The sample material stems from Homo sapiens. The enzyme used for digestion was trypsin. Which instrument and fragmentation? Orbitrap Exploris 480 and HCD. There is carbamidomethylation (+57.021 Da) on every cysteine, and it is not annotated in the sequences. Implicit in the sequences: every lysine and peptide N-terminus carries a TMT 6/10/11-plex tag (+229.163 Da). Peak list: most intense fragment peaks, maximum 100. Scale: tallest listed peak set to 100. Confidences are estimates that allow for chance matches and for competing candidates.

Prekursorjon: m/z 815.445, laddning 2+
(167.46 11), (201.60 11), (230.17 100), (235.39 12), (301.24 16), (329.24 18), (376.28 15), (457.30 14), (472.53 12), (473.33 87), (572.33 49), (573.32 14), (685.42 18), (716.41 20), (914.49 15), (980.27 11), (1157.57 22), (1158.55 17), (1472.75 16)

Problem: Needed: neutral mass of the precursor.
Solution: The calculation (m/z − 1.00728) × 2 returns 1628.875 Da.

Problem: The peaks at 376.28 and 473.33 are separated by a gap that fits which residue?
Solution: For a gap of 97.05, the match is proline (P), with residue mass 97.05.

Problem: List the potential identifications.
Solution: VQDINDNEPK (0.99)

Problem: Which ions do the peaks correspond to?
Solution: tag ion = 230.17; y2 = 473.33; b3 = 572.33; b8 = 1157.57; y4 = 716.41; b4 = 685.42; b1 = 329.24; a1 = 301.24; y1 = 376.28; b6 = 914.49; b2 = 457.30